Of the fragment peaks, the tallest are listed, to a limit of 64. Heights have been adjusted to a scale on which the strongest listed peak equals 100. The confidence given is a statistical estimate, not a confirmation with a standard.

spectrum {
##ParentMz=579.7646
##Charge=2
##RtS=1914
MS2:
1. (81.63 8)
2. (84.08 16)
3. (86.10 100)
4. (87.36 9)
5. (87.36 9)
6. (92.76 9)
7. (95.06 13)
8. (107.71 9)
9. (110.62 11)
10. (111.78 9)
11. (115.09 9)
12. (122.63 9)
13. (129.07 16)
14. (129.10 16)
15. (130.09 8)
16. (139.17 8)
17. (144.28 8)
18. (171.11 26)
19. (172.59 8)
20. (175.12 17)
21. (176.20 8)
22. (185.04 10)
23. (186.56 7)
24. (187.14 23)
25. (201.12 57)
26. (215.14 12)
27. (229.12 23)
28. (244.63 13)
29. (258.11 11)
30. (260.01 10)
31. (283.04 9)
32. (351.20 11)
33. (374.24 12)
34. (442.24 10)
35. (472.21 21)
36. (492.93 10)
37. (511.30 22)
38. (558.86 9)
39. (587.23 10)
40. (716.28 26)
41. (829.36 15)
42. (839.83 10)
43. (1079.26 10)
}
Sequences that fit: {"DLTLEDC(cam)HR": 0.99}
PTMs: carbamidomethylation on C7
Monoisotopic mass: 1157.5135 Da
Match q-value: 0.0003
From protein: Tryptophan--tRNA ligase, cytoplasmic (WARS1, A0A671TUY3)
Species: Sparus aurata
Precursor neutral mass: 1157.515 Da
Order not fixed by the main ion series: D1-L2, C7-H8
Interpreted peaks:
86.10: L/I immonium
175.12: y1+
187.14: int. LT-CO
201.12: a2+
215.14: int. LT
229.12: b2+
472.21: y3+
587.23: y4+
716.28: y5+
829.36: y6+

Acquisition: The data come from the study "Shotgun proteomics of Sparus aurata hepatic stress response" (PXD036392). The sample was prepared from Sparus aurata. Sample details: material: liver; trial: net handling; time: 45 days. The proteins were cleaved with trypsin. The peptides were measured on Q Exactive.